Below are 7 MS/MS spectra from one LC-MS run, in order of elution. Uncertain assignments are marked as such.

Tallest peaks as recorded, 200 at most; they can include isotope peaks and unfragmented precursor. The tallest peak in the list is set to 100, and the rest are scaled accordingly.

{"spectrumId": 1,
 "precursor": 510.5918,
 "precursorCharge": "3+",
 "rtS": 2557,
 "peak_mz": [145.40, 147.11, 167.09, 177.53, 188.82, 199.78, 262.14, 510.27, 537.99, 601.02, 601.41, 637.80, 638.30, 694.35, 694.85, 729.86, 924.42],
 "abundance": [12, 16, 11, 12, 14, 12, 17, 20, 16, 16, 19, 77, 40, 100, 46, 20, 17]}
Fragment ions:
y(1) 147.11
y(2) 262.14
y(11) 2+ 637.80
y(11) 2+ isotope 638.30
y(12) 2+ 694.35
y(12) 2+ isotope 694.85
y(13) 2+ 729.86
y(8) 924.42
Possible identities:
1. AALGVH(+57.02)VAAYEEDK, 0.35
2. something else, 0.65
Neutral mass: 1528.754 Da

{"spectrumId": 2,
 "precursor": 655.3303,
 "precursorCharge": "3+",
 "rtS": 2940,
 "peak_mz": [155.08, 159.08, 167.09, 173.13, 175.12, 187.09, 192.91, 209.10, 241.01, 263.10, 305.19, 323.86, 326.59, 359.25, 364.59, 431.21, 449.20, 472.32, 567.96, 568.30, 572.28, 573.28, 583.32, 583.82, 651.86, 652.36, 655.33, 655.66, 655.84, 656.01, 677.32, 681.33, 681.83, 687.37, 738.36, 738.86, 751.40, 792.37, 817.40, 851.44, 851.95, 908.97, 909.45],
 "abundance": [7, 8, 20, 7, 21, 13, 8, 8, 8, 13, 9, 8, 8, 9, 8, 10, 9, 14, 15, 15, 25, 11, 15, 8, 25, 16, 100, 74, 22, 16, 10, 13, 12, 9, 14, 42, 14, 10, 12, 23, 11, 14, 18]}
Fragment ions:
y(1) 175.12
b(2) 263.10
y(3) 359.25
y(4) 472.32
y(16) 3+ 567.96
y(16) 3+ isotope 568.30
y(11) 2+ 583.32
y(11) 2+ isotope 583.82
y(12) 2+ 651.86
y(12) 2+ isotope 652.36
y(13) 2+ 687.37
y(14) 2+ 751.40
y(16) 2+ 851.44
y(16) 2+ isotope 851.95
y(17) 2+ 908.97
Possible identities:
1. FDAEQAHGANSGIH(+57.02)IALR, 0.45
2. FDAEQAH(+57.02)GANSGIHIALR, 0.10
3. something else, 0.45
Neutral mass: 1962.969 Da

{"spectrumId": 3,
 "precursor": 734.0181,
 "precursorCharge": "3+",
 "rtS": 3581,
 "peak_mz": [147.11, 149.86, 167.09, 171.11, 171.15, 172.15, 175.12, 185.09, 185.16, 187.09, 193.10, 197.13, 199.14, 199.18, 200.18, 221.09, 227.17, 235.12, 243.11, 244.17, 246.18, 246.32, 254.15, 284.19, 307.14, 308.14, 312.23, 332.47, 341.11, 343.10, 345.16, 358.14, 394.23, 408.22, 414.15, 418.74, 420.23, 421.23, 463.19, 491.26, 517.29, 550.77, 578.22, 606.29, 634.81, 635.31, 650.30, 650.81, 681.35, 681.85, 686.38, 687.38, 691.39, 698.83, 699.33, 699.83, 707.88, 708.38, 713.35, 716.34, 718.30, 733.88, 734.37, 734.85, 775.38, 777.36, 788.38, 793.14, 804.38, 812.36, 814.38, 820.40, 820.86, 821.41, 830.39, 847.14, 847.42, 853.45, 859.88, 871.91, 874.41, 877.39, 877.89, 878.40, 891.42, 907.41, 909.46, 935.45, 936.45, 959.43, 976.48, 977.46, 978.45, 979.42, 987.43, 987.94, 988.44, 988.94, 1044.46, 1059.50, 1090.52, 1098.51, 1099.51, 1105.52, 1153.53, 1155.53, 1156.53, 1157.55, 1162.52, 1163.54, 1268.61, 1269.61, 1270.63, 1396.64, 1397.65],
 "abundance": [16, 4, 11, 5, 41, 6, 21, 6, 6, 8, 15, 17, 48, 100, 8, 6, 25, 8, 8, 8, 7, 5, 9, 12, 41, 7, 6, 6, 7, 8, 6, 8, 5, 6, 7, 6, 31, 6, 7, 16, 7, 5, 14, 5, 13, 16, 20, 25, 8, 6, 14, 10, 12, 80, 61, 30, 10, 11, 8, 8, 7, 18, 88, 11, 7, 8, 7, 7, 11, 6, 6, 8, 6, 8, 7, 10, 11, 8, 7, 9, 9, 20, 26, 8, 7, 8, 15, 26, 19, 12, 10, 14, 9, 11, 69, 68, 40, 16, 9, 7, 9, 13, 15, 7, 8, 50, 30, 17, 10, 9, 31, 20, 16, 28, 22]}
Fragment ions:
y(1) 147.11
a(2) 199.18
a(2) isotope 200.18
b(2) 227.17
b(3) 284.19
y(2) 307.14
internal-NQD 358.14
y(3) 420.23
y(3) isotope 421.23
internal-GYNQ 463.19
y(4) 491.26
y(10) 2+ 650.30
y(10) 2+ isotope 650.81
y(11) 2+ 698.83
y(11) 2+ isotope 699.33
y(11) 2+ 2nd isotope 699.83
y(14) 2+ 877.39
y(14) 2+ isotope 877.89
y(14) 2+ 2nd isotope 878.40
y(8) 976.48
y(16) 2+ 987.43
y(16) 2+ isotope 987.94
y(16) 2+ 2nd isotope 988.44
y(16) 2+ 3rd isotope 988.94
y(9) 1105.52
y(11) 1396.64
y(11) isotope 1397.65
Possible identities:
1. LLGYNQDPH(+57.02)EENIEALC(+57.02)K, 0.65
2. LLGYNQDPHE(+57.02)ENIEALC(+57.02)K, 0.10
3. something else, 0.25
Neutral mass: 2199.032 Da

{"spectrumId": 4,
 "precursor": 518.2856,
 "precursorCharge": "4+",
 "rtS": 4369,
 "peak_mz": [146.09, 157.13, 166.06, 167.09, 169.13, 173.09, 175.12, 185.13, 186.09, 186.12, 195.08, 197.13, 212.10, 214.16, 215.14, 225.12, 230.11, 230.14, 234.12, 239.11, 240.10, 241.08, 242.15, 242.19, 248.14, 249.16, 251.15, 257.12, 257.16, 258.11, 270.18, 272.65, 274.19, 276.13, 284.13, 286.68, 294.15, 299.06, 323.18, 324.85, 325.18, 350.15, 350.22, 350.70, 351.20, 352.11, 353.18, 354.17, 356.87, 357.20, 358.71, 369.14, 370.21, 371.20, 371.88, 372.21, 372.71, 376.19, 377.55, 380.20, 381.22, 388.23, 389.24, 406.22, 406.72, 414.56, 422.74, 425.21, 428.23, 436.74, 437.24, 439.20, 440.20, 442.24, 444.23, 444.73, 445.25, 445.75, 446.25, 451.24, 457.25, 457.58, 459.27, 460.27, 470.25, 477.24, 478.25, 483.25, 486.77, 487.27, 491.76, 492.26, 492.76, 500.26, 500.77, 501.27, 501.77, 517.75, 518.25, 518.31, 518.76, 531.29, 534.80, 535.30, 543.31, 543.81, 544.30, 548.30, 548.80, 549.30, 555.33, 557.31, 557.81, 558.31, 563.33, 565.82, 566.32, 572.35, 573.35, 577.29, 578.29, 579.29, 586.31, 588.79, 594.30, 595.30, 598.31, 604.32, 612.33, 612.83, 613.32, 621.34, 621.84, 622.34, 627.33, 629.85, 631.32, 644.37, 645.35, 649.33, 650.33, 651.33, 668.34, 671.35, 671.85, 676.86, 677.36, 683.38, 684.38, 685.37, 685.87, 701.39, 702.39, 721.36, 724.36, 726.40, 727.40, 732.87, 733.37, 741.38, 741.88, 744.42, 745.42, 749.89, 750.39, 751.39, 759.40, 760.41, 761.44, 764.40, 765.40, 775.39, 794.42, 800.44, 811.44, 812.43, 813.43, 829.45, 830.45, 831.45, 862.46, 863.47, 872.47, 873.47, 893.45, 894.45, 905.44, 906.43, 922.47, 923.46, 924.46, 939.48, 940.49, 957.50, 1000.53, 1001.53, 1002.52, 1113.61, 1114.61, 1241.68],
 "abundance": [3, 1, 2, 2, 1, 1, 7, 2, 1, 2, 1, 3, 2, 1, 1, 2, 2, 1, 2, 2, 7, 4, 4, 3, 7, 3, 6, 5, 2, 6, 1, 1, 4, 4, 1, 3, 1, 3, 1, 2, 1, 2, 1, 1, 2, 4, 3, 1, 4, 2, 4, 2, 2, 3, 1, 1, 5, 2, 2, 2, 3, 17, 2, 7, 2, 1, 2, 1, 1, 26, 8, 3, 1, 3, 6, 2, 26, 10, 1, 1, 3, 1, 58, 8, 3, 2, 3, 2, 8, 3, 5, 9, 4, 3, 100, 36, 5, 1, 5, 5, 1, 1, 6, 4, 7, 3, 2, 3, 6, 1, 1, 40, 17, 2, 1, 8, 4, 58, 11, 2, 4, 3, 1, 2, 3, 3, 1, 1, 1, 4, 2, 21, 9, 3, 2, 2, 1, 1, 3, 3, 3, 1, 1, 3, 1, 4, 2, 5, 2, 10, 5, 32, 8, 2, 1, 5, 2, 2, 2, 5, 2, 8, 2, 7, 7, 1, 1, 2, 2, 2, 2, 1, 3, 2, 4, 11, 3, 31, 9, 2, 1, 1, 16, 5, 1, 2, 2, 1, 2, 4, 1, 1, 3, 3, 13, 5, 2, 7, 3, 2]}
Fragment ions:
internal-LA-CO 157.13
y(1) 175.12
internal-LA 185.13
internal-AN 186.09
internal-QL-CO 214.16
internal-QE-CO 230.11
y(4) 2+ 230.14
internal-QE-H2O 240.10
internal-QL 242.15
b(2) 251.15
internal-QQ 257.12
y(2)-NH3 257.16
internal-QE 258.11
b(4) 2+ 272.65
y(2) 274.19
y(5) 2+ 286.68
b(5) 2+ 323.18
b(3) 350.22
y(6) 2+ 351.20
internal-QQL 370.21
y(3)-NH3 371.20
b(9) 3+ 371.88
b(9) 3+ isotope 372.21
b(6) 2+ 372.71
y(3) 388.23
y(3) isotope 389.24
y(7)-H2O 2+ 406.22
y(7)-H2O 2+ isotope 406.72
b(10) 3+ 414.56
b(7)-NH3 2+ 428.23
b(7) 2+ 436.74
b(7) 2+ isotope 437.24
y(4)-NH3 442.24
b(11) 3+ 457.25
b(11) 3+ isotope 457.58
y(4) 459.27
y(4) isotope 460.27
y(8)-H2O 2+ 470.25
b(8)-H2O 2+ 491.76
b(8)-NH3 2+ 492.26
b(8)-NH3 2+ isotope 492.76
b(12) 3+ 500.26
b(8) 2+ 500.77
b(8) 2+ isotope 501.27
b(8) 2+ 2nd isotope 501.77
b(4) 544.30
b(9)-H2O 2+ 548.30
b(9)-NH3 2+ 548.80
b(9)-NH3 2+ isotope 549.30
y(5)-NH3 555.33
b(9) 2+ 557.31
b(9) 2+ isotope 557.81
b(9) 2+ 2nd isotope 558.31
y(5) 572.35
y(5) isotope 573.35
b(10)-NH3 2+ 612.83
b(10)-NH3 2+ isotope 613.32
b(10) 2+ 621.34
b(10) 2+ isotope 621.84
b(10) 2+ 2nd isotope 622.34
b(5)-H2O 627.33
b(5) 645.35
b(11)-NH3 2+ 676.86
b(11)-NH3 2+ isotope 677.36
y(6)-H2O 683.38
y(6)-H2O isotope 684.38
b(11) 2+ 685.37
b(11) 2+ isotope 685.87
y(6) 701.39
y(6) isotope 702.39
b(6)-H2O 726.40
b(6)-H2O isotope 727.40
b(12)-NH3 2+ 741.38
b(12)-NH3 2+ isotope 741.88
b(6) 744.42
b(6) isotope 745.42
b(12) 2+ 749.89
b(12) 2+ isotope 750.39
y(7)-H2O 811.44
y(7)-NH3 812.43
y(7)-NH3 isotope 813.43
y(7) 829.45
y(7) isotope 830.45
y(7) 2nd isotope 831.45
b(7) 872.47
b(7) isotope 873.47
y(8)-NH3 940.49
y(8) 957.50
b(8) 1000.53
b(8) isotope 1001.53
b(8) 2nd isotope 1002.52
b(9) 1113.61
b(9) isotope 1114.61
Possible identities:
1. LHVH(+57.02)TVQQLQQELANVR, 0.70
2. something else, 0.30
Neutral mass: 2069.113 Da

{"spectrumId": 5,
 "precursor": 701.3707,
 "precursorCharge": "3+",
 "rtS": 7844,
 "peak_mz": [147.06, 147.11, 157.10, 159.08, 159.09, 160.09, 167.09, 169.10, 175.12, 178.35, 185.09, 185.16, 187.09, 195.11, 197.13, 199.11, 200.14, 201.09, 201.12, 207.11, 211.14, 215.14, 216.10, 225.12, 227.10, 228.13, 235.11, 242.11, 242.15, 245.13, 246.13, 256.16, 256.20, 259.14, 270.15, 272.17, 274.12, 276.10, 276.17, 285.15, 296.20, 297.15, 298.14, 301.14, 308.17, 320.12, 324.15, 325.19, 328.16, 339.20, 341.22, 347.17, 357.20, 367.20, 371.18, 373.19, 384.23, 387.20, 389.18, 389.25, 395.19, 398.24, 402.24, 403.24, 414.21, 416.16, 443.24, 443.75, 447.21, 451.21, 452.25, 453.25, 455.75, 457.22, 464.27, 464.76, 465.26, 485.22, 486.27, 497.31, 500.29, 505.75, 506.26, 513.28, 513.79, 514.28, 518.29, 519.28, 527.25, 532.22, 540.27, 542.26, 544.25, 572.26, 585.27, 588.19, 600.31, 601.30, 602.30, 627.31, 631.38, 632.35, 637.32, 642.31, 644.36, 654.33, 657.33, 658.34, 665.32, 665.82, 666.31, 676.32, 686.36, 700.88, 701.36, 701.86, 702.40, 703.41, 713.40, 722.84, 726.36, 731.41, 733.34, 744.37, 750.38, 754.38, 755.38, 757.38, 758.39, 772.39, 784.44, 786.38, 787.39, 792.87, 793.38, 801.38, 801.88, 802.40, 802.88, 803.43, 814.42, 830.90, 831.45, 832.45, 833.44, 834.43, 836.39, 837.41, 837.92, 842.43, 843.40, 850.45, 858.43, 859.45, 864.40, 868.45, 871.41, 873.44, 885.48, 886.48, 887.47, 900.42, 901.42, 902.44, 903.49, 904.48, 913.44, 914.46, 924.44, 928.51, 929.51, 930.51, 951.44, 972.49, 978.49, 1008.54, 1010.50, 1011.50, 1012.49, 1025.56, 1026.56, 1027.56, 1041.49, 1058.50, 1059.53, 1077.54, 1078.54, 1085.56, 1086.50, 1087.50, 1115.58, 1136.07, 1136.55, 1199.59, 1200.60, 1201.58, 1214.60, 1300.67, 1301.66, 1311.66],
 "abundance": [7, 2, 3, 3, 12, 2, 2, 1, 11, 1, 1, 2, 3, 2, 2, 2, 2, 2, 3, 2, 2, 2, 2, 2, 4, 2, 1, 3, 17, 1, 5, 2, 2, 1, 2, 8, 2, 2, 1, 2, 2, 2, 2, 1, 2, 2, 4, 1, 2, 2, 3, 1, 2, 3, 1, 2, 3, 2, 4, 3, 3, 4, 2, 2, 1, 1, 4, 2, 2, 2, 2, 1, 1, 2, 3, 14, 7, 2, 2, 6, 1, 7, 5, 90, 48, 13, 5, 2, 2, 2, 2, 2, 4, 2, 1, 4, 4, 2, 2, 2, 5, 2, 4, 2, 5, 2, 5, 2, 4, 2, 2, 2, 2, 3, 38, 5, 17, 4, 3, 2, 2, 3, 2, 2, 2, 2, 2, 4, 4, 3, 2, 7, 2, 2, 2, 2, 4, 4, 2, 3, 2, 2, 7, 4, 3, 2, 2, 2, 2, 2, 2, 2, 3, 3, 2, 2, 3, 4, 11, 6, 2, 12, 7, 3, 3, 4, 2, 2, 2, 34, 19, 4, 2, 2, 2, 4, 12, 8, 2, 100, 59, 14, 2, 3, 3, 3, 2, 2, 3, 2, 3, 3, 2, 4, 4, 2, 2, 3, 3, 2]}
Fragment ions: nothing assigned
Possible identities: unidentified
Neutral mass: 2101.090 Da

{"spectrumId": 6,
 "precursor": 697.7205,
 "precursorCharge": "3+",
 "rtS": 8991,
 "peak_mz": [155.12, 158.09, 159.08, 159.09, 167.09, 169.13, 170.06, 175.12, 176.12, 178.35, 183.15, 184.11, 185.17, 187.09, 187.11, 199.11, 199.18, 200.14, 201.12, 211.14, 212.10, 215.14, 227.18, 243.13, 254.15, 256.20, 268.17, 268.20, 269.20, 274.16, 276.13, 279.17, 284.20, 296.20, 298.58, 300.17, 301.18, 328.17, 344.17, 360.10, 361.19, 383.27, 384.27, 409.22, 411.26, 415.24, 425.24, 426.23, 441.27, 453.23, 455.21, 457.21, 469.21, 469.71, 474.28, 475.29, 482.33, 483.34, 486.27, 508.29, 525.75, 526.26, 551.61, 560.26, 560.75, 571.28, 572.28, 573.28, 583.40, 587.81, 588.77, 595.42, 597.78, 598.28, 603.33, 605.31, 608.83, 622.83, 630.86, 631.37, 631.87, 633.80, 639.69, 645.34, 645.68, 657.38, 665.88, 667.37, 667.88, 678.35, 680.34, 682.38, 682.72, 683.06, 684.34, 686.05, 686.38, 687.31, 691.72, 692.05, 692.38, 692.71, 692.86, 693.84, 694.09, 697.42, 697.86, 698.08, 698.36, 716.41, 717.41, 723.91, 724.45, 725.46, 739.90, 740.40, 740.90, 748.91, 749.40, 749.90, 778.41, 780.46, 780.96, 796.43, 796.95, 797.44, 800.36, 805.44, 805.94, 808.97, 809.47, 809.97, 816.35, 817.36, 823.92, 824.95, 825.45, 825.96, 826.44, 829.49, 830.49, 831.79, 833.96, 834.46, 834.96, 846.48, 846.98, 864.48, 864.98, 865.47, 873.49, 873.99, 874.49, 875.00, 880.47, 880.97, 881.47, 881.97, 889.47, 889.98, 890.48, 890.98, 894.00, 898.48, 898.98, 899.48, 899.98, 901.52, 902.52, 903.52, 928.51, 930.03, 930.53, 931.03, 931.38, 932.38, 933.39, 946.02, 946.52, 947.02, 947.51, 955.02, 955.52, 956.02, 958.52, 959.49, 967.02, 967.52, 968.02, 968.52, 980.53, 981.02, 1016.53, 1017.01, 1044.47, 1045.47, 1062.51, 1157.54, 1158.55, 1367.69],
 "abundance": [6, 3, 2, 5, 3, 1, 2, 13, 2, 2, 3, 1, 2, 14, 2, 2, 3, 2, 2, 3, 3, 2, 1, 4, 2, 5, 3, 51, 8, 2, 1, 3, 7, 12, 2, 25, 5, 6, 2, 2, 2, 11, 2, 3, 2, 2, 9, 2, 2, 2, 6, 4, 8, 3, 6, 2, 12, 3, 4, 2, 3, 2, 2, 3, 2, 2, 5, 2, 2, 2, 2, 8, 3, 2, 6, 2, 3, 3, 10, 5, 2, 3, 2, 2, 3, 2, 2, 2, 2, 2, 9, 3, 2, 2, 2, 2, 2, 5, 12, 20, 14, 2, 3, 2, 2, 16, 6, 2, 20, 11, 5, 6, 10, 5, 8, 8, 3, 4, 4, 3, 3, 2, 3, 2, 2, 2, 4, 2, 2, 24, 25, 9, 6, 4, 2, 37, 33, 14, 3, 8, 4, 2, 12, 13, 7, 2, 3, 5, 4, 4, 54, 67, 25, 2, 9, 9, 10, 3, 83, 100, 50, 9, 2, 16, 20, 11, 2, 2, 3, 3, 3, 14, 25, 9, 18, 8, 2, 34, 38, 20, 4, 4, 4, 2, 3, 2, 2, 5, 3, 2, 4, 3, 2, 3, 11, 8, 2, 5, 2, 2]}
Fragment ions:
y(1)-NH3 158.09
y(1) 175.12
y(1) isotope 176.12
a(2) 256.20
b(2) 284.20
b(3) 383.27
b(3) isotope 384.27
y(3) 409.22
b(4) 482.33
b(4) isotope 483.34
y(4) 572.28
b(5) 595.42
y(15) 3+ 603.33
y(11) 2+ 684.34
y(5) 687.31
parent-H2O 3+ 691.72
parent-NH3 3+ 692.05
parent-NH3 3+ isotope 692.38
parent-NH3 3+ 2nd isotope 692.71
y(6) 816.35
y(6) isotope 817.36
y(7) 931.38
y(7) isotope 932.38
y(7) 2nd isotope 933.39
y(8) 1044.47
y(8) isotope 1045.47
y(9) 1157.54
y(9) isotope 1158.55
y(11) 1367.69
Possible identities:
1. (+57.02)-ILVVIEPLLIDEDYYAR, 0.40
2. something else, 0.60
Neutral mass: 2090.140 Da

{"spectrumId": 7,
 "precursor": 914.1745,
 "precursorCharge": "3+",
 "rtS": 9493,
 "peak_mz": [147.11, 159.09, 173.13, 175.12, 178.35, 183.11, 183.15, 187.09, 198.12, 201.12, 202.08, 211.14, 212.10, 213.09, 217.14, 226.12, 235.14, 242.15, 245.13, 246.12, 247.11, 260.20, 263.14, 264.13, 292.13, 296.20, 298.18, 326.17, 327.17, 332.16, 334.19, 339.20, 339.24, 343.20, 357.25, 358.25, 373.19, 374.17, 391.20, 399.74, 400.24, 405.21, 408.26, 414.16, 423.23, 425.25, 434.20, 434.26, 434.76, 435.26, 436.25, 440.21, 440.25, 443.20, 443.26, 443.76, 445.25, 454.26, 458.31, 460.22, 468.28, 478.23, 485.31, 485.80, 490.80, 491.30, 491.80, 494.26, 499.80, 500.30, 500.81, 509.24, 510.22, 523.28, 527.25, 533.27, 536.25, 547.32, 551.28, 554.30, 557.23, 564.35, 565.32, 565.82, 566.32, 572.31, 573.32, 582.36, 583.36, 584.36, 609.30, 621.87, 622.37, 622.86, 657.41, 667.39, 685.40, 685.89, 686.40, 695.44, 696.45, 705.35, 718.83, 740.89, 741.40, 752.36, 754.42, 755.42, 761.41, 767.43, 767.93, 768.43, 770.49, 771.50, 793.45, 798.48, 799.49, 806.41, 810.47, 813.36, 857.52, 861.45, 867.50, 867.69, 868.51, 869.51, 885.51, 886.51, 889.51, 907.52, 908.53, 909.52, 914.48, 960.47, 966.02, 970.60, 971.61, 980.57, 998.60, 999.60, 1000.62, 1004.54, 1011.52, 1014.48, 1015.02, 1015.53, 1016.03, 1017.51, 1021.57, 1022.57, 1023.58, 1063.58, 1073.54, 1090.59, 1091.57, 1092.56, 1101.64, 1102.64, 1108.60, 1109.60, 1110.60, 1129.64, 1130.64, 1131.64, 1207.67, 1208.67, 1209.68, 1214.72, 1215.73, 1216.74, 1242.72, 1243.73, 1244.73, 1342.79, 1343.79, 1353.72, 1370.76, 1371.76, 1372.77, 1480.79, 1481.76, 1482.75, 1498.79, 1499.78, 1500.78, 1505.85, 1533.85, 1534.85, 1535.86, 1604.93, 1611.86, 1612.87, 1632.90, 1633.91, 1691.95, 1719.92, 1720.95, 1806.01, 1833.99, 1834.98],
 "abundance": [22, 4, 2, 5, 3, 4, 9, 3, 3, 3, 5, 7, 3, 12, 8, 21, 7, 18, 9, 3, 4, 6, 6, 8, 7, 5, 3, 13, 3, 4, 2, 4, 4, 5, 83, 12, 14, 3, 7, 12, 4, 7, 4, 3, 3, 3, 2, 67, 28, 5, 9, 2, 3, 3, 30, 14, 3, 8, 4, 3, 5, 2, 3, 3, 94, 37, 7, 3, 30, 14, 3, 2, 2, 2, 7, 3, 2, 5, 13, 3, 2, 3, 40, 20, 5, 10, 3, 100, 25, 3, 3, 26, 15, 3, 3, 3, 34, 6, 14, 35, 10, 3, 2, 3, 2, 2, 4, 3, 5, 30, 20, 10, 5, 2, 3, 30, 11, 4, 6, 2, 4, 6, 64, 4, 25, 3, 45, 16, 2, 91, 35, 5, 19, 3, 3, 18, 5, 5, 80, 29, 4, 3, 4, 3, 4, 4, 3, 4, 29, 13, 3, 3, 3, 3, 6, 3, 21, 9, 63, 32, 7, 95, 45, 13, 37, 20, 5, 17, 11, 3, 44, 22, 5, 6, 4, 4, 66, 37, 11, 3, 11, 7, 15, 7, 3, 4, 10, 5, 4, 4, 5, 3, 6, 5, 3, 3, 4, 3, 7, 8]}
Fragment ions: nothing assigned
Possible identities: unassigned
Neutral mass: 2739.502 Da

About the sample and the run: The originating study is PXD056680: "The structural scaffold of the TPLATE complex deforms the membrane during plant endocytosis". Origin (species): Arabidopsis thaliana. The study determines the structure and flexibility of the plant TPLATE endocytic complex by integrative structural approaches including crosslinking mass spectrometry. Purified TPLATE complex crosslinked with DSSO in solution, reduced, alkylated, Trypsin/LysC digested; nanoLC on 50 cm μPAC C18 column, Orbitrap Fusion Lumos data-dependent acquisition with stepped HCD. Protein digestion was performed with trypsin.